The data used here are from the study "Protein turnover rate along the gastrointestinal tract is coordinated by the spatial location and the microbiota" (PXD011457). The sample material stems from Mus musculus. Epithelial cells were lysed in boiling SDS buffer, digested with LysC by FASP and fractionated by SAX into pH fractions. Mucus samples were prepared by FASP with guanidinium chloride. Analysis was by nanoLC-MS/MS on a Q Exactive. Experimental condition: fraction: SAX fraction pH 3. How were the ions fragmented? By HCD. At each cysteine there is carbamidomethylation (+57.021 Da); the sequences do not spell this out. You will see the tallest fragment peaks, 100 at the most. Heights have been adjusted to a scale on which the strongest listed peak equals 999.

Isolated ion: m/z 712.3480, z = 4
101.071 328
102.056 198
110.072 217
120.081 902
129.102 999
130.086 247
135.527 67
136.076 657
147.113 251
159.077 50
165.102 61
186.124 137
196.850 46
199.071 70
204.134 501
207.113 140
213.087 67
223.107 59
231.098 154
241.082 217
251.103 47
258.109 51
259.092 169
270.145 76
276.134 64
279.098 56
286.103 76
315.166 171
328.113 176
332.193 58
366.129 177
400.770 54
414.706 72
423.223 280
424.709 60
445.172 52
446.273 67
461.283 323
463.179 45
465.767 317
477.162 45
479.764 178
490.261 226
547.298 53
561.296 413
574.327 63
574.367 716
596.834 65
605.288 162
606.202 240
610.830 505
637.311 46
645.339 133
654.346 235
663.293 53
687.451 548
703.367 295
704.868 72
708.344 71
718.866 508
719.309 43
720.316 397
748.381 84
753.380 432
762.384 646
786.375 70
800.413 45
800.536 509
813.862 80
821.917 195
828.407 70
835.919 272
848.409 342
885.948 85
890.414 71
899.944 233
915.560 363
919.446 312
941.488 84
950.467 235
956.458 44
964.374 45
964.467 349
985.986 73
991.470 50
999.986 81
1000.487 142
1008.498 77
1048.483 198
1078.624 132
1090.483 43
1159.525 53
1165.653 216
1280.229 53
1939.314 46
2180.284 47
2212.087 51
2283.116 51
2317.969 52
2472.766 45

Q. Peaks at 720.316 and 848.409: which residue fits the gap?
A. A gap of 128.093 fits lysine (K), residue mass 128.095.

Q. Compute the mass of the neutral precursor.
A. 2845.363 Da, where the mass equals 4 times (m/z − 1.00728).

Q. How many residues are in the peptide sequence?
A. A total of 25 residues.

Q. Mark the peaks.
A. y1 +K 147.113, y2 +G 204.134, y3 +Q 332.193, y5 +SA 490.261, y6 +D 605.288, y7 +D 720.316, y8 +K 848.409, y8^2 424.709, y9 +A 919.446, y10 +E 1048.483, y15^2 813.862, b7^2 423.223, b8^2 +I 479.764, b9^2 +Y 561.296, b10^2 +V 610.830, b11^2 +S 654.346, b12^2 +E 718.866, b13^2 +S 762.384, b14^2 +F 835.919, b15^2 +Q 899.944, b16^2 +E 964.467, b17^2 +A 999.986, b20^3 +KDD 786.375, y1-H2O 129.102, y1-NH3 130.086, y2-H2O 186.124, y3-NH3 315.166, y11-NH3 1159.525, b7-NH3 828.407, b7-NH3^2 414.706, b8-NH3 941.488, b11-H2O^2 645.339, b13-H2O^2 753.380, b17-NH3^2 991.470, internal SA 159.077, internal QE 258.109, internal FQ 276.134, immonium Q 101.071, immonium E 102.056, immonium F 120.081, immonium Y 136.076, b17^2 isotope 1000.487

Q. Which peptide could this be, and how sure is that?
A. RPRSAYNIYVSESFQEAKDDSAQGK
Confidence: confident, 99%
Other contenders: none close